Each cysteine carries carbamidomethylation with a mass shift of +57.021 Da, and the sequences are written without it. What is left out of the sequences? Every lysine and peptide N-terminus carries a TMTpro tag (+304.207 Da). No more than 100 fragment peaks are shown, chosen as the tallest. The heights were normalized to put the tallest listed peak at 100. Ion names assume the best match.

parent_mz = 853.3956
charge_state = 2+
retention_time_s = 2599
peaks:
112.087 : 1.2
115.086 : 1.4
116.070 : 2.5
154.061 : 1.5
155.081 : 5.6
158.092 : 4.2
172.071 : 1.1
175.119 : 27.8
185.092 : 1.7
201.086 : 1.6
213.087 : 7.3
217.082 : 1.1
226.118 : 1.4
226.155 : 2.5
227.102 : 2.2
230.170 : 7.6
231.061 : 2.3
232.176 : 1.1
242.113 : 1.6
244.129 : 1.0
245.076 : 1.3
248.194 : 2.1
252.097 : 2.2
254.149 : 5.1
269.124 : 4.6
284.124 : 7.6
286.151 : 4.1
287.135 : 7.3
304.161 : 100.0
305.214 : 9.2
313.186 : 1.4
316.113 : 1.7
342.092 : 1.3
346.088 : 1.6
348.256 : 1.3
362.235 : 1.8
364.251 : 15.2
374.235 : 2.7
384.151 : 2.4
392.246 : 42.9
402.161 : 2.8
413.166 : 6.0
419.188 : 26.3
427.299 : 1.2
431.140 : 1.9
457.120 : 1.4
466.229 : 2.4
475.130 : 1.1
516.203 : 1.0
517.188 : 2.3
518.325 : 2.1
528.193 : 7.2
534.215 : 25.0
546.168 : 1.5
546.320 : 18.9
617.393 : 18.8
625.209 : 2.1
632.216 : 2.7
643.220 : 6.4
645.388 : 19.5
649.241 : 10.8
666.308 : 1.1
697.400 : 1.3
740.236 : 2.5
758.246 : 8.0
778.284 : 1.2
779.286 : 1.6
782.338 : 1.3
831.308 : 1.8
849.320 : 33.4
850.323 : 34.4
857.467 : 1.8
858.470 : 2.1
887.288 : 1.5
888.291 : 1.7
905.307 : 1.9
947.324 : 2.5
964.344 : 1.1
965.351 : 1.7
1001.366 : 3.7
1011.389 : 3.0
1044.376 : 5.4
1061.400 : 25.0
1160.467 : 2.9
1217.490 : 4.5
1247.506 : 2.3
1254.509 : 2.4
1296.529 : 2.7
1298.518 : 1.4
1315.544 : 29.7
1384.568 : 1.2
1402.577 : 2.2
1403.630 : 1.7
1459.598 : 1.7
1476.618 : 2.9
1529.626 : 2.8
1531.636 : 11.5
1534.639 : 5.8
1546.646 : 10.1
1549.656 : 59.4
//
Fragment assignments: 112.087 (imm R-17), 155.081 (internal PG), 158.092 (y1-17), 175.119 (y1), 185.092 (internal PD-28), 201.086 (internal AE), 213.087 (internal PD), 217.082 (internal ED-28), 231.061 (internal DD), 245.076 (internal ED), 254.149 (internal PGV), 284.124 (internal PDA), 286.151 (y2-18), 287.135 (y2-17), 304.161 (y2), 305.214 (cleaved tag), 316.113 (internal DAE), 346.088 (internal DDD), 364.251 (a1), 392.246 (b1), 402.161 (y3-17), 413.166 (internal PDAE), 419.188 (y3), 431.140 (internal DAED), 466.229 (internal PGVPD), 475.130 (internal EDDD), 516.203 (y4-18), 517.188 (y4-17), 518.325 (a3), 528.193 (internal PDAED), 534.215 (y4), 546.320 (b3), 617.393 (a4), 632.216 (y5-17), 643.220 (internal PDAEDD), 645.388 (b4), 649.241 (y5), 778.284 (y6), 831.308 (y7-18), 849.320 (y7), 850.323 (y7 isotope), 857.467 (b6), 947.324 (y8-17), 964.344 (y8), 1044.376 (y9-17), 1061.400 (y9), 1160.467 (y10), 1217.490 (y11), 1296.529 (y12-18)
Suggested sequence: SPGVPDAEDDDER, high, 99%
Mods: only the fixed ones
Formula: C63[13C]7H109N17[15N]2O30
Calculated mass: 1704.7763 Da
From protein: Retrotransposon-derived protein PEG10 (Peg10, Q7TN75)
Protein positions: 30-42
Neutral mass: 1704.777 Da

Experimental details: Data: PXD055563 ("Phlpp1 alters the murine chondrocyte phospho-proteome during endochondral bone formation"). Sample from Mus musculus. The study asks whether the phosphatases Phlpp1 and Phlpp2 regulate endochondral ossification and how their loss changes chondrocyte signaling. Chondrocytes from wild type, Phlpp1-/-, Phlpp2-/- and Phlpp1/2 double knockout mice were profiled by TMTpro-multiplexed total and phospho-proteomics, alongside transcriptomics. The proteins underwent trypsin digestion. These spectra were measured on Orbitrap Fusion Lumos.